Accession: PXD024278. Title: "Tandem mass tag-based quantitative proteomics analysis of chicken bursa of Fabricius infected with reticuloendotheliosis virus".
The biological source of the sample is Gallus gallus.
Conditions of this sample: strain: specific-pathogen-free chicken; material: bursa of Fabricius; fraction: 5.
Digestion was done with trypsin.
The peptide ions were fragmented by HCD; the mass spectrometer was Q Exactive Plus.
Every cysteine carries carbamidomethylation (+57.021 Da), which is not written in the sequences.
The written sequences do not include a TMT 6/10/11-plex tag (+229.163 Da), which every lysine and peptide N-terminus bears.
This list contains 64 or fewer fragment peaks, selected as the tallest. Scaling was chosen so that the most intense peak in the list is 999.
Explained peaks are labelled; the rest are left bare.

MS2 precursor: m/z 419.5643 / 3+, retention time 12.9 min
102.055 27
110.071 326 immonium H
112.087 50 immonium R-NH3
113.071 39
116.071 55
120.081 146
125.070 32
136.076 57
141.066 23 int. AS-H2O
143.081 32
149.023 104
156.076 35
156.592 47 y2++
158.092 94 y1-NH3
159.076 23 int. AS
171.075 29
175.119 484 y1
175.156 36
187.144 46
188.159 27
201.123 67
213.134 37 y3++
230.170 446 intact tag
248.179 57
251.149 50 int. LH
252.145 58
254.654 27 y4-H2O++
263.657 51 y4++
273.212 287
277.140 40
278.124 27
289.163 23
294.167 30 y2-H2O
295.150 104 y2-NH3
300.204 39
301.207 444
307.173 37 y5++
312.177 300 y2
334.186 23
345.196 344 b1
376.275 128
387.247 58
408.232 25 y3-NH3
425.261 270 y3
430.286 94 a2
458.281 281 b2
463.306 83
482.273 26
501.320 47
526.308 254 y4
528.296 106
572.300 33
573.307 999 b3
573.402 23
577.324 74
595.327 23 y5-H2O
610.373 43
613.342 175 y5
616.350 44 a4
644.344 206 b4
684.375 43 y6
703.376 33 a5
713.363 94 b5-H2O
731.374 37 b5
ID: DLDASTLHR
Confidence: secure
Mods: only the fixed ones
Formula: C50[13C]4H90N15[15N]O18
Calculated monoisotopic mass: 1255.6724 Da
Intensity explained: 68%
Backbone bonds with an ion: 8 of 8
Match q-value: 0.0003
Measured neutral mass: 1255.671 Da
Order not shown by the fragments: none